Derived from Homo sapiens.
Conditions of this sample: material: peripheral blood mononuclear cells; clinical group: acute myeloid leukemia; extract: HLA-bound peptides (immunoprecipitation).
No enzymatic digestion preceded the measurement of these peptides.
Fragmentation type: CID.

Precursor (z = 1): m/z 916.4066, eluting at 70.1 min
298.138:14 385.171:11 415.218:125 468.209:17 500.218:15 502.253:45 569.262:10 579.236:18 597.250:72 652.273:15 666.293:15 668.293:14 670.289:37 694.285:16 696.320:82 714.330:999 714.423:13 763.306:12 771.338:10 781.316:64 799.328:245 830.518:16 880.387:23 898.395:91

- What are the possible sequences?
  AMPDSPAEV
Estimated probability: 0.99

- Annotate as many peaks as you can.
  298.14 = internal PAE, 385.17 = internal SPAE, 415.22 = y4+, 468.21 = internal PDSPA, 502.25 = y5+, 597.25 = internal PDSPAE, 652.27 = b7-H2O+, 670.29 = b7+, 696.32 = y7-H2O+, 714.33 = y7+, 771.34 = a8+, 781.32 = b8-H2O+, 799.33 = b8+, 898.40 = precursor-H2O+

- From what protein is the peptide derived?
  Protein CBFA2T3 (CBFA2T3, O75081), residues 61 to 69.

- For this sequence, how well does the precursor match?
  The calculated m/z equals 916.4081; accordingly, the error equals -1.6 ppm.